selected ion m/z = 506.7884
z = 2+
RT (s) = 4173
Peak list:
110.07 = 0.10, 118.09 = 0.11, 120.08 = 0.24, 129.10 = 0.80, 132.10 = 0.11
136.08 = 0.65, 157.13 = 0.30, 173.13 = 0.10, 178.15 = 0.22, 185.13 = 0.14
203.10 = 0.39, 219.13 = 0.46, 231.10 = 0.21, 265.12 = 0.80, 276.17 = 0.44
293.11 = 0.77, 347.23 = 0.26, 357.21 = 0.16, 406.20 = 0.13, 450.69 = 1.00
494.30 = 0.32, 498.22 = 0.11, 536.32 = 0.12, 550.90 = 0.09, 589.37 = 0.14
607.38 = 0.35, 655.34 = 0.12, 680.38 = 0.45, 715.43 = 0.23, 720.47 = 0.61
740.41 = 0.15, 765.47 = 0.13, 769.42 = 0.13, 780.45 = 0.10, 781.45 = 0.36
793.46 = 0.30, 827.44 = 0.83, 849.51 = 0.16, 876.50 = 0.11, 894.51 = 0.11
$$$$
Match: YEILFKSI (confidence 0.99)
Modified residues: none | Chemical formula: C50H77N9O13 | Error: -1.8 ppm | Matched intensity: 44% | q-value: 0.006 | Protein's organism: Homo sapiens | Precursor neutral mass: 1011.562 Da | Order not fixed by the main ion series: none
Matched peaks:
- Imm-F, 120.08
- y1, 132.10
- Imm-Y, 136.08
- y2, 219.13
- a2, 265.12
- internal FK, 276.17
- b2, 293.11
- y3, 347.23
- b3, 406.20
- y4, 494.30
- y5-H2O, 589.37
- y5, 607.38
- y6, 720.47
- y7, 849.51

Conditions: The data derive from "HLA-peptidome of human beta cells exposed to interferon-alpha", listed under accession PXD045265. The specimen is from Homo sapiens. Experimental condition: strain: ECN90 beta-cell line; material: pancreatic beta cells; treatment: interferon-alpha; fraction: even HPLC fractions pool. Digestion: none; peptides measured without protease treatment. Instrument: Q Exactive HF.